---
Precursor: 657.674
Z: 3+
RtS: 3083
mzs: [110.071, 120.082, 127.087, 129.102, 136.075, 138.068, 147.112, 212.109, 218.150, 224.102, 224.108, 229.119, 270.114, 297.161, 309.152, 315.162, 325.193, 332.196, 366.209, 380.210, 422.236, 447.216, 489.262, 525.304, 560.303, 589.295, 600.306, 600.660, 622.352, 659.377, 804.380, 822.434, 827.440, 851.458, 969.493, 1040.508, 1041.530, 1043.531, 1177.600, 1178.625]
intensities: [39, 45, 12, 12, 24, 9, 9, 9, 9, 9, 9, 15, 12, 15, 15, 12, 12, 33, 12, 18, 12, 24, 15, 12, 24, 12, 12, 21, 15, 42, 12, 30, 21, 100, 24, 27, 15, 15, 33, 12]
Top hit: DGPPNISLHAFYVIDNAK (prob. 99%)
Modified residues: none | Calculated mass: 1969.9898 Da | Intensity explained: 73% | Bonds covered: 11 of 17 | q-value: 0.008 | Stretches of unproven order: D1-P3, P4-L8
Ion assignments: 851.46 (y15^2) | 120.08 (Imm-F) | 659.38 (y6) | 110.07 (Imm-H) | 332.20 (y3) | 1177.60 (y10) | 822.43 (y7) | 1040.51 (y9) | 136.08 (Imm-Y) | 447.22 (y4) | 560.30 (y5) | 969.49 (y8) | 229.12 (internal ID) | 309.15 (internal PPN) | 622.35 (internal PPNISL) | 129.10 (y1-18) | 270.11 (b3) | 315.16 (y3-17) | 422.24 (internal PPNI) | 525.30 (internal PNISL) | 589.30 (y10^2) | 147.11 (y1) | 218.15 (y2) | 224.11 (y4^2)

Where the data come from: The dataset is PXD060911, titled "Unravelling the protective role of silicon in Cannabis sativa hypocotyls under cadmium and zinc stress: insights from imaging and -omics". The sample analysed here came from Cannabis sativa. The study asks how cadmium and zinc stress affect bast fibre formation in young hemp hypocotyls, and whether silicon protects against them. Plants were grown as control, silicon alone, cadmium, cadmium plus silicon, zinc, and zinc plus silicon, with 4 biological replicates each. Hypocotyl cell wall proteins were extracted in fractions and analysed by proteomics alongside microscopy. Conditions of this sample: material: hypocotyl; treatment: control. The digesting enzyme was trypsin. Mass spectrometer TripleTOF 6600, fragmentation CID.